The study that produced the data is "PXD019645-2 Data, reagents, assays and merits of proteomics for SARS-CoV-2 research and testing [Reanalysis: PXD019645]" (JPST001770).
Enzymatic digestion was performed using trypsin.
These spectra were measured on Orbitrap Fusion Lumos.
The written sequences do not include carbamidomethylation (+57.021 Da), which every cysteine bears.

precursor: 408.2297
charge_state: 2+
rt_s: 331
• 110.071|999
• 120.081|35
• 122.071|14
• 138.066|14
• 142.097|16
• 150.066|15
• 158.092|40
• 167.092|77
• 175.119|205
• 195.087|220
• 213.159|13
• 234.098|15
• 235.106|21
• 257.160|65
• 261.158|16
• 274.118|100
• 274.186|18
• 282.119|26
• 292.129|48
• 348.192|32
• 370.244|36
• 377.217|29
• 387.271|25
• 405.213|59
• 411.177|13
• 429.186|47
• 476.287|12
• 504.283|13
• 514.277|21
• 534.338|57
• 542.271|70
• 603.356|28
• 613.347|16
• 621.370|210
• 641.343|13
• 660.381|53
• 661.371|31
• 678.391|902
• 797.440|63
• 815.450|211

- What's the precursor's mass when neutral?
  814.445 Da; that is (m/z − 1.00728) times 2.

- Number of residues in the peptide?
  The peptide is 7 residues long.

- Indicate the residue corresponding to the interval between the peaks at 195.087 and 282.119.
  Observed difference: 87.032. Matching residue: serine (S). Residue mass: 87.032.

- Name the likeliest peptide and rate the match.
  1) HGSFLVR: 99%

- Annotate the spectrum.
  - 110.07: imm(H)
- 120.08: imm(F)
- 158.09: y1-NH3
- 167.09: a2
- 175.12: y1
- 195.09: b2
- 213.16: internal LV
- 235.11: internal SF
- 257.16: y2-NH3
- 261.16: internal FL
- 274.12: internal GSF-H2O
- 274.19: y2
- 282.12: b3
- 292.13: internal GSF
- 348.19: internal SFL
- 370.24: y3-NH3
- 387.27: y3
- 405.21: internal GSFL
- 411.18: b4-H2O
- 429.19: b4
- 514.28: a5
- 534.34: y4
- 542.27: b5
- 603.36: y5-H2O
- 613.35: a6
- 621.37: y5
- 641.34: b6
- 660.38: y6-H2O
- 661.37: y6-NH3
- 678.39: y6
- 815.45: p

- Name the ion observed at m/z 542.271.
  m/z 542.271 is assigned as b5, that is, the first 5 residues (HGSFL), charge 1+.

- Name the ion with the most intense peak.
  m/z: 110.071 | Ion: imm(H) | Description: the immonium ion of histidine

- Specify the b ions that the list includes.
  b2, b3, b4, b5 and b6.